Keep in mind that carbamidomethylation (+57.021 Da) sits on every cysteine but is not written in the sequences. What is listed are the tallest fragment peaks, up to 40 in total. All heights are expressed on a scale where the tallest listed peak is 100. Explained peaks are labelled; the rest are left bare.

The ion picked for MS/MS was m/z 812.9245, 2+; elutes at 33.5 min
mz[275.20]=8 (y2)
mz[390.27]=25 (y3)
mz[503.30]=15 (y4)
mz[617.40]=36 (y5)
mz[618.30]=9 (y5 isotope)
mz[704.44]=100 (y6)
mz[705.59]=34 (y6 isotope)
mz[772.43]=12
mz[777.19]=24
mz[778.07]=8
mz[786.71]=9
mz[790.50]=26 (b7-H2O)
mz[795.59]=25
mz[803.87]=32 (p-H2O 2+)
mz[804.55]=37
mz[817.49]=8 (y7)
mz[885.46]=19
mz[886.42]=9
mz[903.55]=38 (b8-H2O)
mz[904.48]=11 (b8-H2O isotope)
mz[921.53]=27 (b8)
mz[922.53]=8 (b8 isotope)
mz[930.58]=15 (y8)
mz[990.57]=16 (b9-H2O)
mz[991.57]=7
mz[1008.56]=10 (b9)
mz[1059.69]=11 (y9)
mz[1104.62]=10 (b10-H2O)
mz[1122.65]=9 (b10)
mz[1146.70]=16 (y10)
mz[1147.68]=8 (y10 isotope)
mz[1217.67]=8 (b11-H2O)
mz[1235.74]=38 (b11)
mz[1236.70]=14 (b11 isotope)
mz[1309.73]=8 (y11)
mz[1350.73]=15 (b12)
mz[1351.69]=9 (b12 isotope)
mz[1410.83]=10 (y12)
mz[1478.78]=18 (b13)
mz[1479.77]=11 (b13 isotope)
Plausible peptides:
  TLTYSELLSNLDQK - 99%
Molecular formula: C71H117N17O26
Calculated monoisotopic mass: 1623.8356 Da
Error: -0.7 ppm
Intensity explained: 80%
Backbone bonds with an ion: 12 of 13
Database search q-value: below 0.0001
Protein match: ATP-dependent zinc metalloprotease FtsH (ftsH, A0AAC9QTL7)
Location: 34-47
Species: Eubacterium limosum

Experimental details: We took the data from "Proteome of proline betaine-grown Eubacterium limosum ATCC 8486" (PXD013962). Sample source (organism): Eubacterium limosum. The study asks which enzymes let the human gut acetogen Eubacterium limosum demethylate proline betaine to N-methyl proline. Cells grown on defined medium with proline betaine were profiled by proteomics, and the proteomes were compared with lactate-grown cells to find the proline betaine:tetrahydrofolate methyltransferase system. The sample: strain: ATCC 8486; material: cells; medium: defined medium with 50 mM proline betaine; treatment: growth substrate proline betaine. The digesting enzyme was trypsin. The measurements were made on Orbitrap Fusion. MS2 resolution: low (0.5 m/z tolerance).